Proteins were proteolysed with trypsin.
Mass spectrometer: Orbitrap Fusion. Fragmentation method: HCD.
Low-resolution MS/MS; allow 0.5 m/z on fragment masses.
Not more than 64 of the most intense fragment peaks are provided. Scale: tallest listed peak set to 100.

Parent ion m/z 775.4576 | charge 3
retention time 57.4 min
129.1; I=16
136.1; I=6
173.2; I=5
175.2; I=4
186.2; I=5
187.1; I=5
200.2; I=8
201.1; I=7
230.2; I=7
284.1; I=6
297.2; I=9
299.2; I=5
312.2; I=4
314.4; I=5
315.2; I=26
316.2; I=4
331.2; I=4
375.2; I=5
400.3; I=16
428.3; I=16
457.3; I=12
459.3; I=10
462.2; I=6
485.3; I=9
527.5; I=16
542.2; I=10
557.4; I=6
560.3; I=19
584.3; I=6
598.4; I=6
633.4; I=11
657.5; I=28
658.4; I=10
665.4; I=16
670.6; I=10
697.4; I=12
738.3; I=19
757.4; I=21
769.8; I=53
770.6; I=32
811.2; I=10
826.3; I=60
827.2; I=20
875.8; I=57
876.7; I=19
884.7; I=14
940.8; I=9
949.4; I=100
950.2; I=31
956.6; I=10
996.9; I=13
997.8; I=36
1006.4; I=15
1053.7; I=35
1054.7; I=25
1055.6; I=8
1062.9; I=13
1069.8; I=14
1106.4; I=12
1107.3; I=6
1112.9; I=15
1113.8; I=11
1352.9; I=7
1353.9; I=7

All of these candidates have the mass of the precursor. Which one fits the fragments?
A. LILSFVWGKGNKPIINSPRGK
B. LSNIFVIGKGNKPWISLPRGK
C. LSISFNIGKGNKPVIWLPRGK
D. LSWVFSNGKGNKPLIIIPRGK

Candidate B: LSNIFVIGKGNKPWISLPRGK. Matched b and y ions: 7 for A, 16 for B, 6 for C and 6 for D.

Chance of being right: 99%
Ions assigned: 129.1 = y1-H2O, 173.2 = a2, 186.2 = y2-H2O, 297.2 = b3-H2O, 315.2 = b3, 400.3 = a4, 428.3 = b4, 457.3 = y4, 527.5 = y9^2, 557.4 = b5-H2O, 584.3 = y16^3, 633.4 = y17^3, 657.5 = y6, 658.4 = y6 isotope, 826.3 = y15^2, 875.8 = y16^2, 949.4 = y17^2, 956.6 = y8, 1053.7 = y9, 1054.7 = y9 isotope, 1062.9 = y19^2, 1106.4 = y20^2, 1352.9 = y12, 1353.9 = y12 isotope